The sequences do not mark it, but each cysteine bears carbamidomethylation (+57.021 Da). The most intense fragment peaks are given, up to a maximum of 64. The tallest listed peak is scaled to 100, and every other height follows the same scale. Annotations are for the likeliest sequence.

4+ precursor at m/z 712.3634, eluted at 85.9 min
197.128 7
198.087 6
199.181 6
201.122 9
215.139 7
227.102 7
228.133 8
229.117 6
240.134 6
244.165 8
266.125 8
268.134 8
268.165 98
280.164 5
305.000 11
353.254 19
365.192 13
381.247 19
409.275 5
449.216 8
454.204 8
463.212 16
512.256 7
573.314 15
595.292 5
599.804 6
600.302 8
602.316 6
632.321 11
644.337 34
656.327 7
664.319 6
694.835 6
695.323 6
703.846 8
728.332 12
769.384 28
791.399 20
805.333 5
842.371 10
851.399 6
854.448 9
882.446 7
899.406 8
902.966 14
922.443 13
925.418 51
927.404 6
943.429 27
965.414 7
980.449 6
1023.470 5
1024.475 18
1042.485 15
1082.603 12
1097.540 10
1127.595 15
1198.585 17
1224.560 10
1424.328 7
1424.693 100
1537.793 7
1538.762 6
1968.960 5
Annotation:
632.321  y4
769.384  y5 +H
882.446  y6 +L
1097.540  y8 +SQ
1198.585  y9 +T
599.804  y9^2
664.319  y10^2 +E
1424.693  y11 +P
1537.793  y12 +I
854.448  y14^2 +GI
902.966  y15^2 +P
602.316  y15^3
266.125  b3 +AHG
365.192  b4 +V
512.256  b5 +F
728.332  b7 +TD
842.371  b9 +GG
943.429  b10 +T
1042.485  b11 +V
703.846  y11-H2O^2
595.292  b6-H2O
925.418  b10-H2O
463.212  b10-H2O^2
1024.475  b11-H2O
197.128  int. VP
201.122  int. TV
227.102  int. PE
268.165  int. PGI
381.247  int. PGII
656.327  int. PETSQL
600.302  y9^2 iso1
Peptide: AHGVFTDGGTVPGIIPETSQLHYFFR (confidence 0.99)
Molecular formula: C132H192N34O37 | Monoisotopic mass: 2845.4188 Da | Bonds covered: 16 of 25 | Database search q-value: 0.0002 | Neutral mass: 2845.424 Da | Order not fixed by the main ion series: A1-G3, T6-D7, G13-I14, S19-Q20, Y23-R26

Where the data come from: Cleaved with trypsin. Instrument: Q Exactive HF-X (fragmentation by HCD).